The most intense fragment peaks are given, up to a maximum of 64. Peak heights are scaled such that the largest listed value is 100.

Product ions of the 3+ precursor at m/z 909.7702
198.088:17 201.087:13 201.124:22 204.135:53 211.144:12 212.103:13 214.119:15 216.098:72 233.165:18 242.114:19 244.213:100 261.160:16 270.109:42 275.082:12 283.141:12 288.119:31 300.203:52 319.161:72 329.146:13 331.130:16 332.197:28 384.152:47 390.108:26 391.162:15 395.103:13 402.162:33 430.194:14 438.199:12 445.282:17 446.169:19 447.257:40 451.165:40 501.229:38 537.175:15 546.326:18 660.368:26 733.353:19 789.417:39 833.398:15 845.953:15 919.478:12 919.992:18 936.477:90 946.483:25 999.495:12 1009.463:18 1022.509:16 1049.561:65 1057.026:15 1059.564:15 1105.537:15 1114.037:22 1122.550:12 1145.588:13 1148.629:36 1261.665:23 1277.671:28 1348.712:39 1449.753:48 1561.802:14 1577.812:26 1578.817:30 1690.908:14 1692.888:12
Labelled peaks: 204.135 [y2 +GK], 319.161 [y3 +N(deam)], 447.257 [y4 +K], 546.326 [y5 +V], 660.368 [y6 +N], 789.417 [y7 +E], 936.477 [y8 +F], 1049.561 [y9 +I], 1148.629 [y10 +V], 1277.671 [y11 +E], 1348.712 [y12 +A], 1449.753 [y13 +T], 1577.812 [y14 +Q], 1690.908 [y15 +L], 845.953 [y15^2], 999.495 [y17^2 +C(cam)F], 1114.037 [y19^2 +DN], 288.119 [b3 +DAT], 402.162 [b4 +N], 501.229 [b5 +V], 270.109 [b3-H2O], 384.152 [b4-H2O], 198.088 [internal-TN-H2O], 201.087 [internal-AE], 214.119 [internal-NV], 216.098 [internal-TN], 233.165 [internal-FL-CO], 261.160 [internal-FL], 275.082 [internal-NC(cam)], 329.146 [internal-NVD], 390.108 [internal-DNC(cam)], 391.162 [internal-FEN], 430.194 [internal-TNVD], 537.175 [internal-DNC(cam)F], 1578.817 [y14+i]
Leading candidate: DATNVDNC(cam)FLQTAEVIFENVKN(deam)GK (prob. 0.99)
PTMs: carbamidomethylation on C8 and deamidation on N22 | Backbone bonds with an ion: 18 of 23 | Order not fixed by the main ion series: D1-T3, D6-N7, C8-F9, G23-K24

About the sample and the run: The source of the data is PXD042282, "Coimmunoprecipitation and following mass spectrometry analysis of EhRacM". The sample material stems from Entamoeba histolytica HM-1:IMSS. Sample details: strain: HM-1:IMSS; material: trophozoites; genotype: empty vector (pEhEx-HA mock); treatment: DSP crosslinking; medium: BIS medium; extract: anti-HA co-immunoprecipitation eluate. Digested with trypsin. Tandem mass spectra were obtained on Orbitrap Fusion Lumos.